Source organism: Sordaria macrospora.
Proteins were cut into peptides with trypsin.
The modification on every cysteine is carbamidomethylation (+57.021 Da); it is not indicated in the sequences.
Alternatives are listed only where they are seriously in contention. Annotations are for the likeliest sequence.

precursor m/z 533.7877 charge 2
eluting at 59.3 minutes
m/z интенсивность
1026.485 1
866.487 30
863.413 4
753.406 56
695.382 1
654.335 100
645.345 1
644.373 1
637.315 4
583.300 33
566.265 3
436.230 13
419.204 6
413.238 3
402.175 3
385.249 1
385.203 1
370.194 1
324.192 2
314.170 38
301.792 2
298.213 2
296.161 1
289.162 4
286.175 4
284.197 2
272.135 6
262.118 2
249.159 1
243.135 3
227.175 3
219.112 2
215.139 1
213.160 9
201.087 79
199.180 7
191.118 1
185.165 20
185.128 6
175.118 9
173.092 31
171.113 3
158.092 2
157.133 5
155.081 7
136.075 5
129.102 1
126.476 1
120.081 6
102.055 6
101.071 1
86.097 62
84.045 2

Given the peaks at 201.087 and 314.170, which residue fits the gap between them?
gap=113.083; residue=leucine or isoleucine (L/I); residue mass=113.084

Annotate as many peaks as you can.
175.118: y1 +R, 289.162: y2 +N, 436.230: y3 +F, 583.300: y4 +F, 654.335: y5 +A, 753.406: y6 +V, 866.487: y7 +L, 201.087: b2 +AE, 314.170: b3 +L, 413.238: b4 +V, 158.092: y1-NH3, 272.135: y2-NH3, 419.204: y3-NH3, 637.315: y5-NH3, 296.161: b3-H2O, 173.092: a2, 286.175: a3, 171.113: internal-VA, 185.165: internal-LV-CO, 191.118: internal-AF-CO, 213.160: internal-LV, 215.139: internal-EL-CO, 219.112: internal-AF, 243.135: internal-EL, 262.118: internal-FN, 284.197: internal-LVA, 84.045: Imm-E-H2O, 86.097: Imm-L/I, 102.055: Imm-E, 120.081: Imm-F

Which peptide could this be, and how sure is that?
AELVAFFNR
Probability: 0.99
Likely also present: IAIIYYSMYGHIR (3+, m/z 533.95): 185.128: b2, 298.213: b3, 645.345: y5, 863.413: y7, 1026.485: y8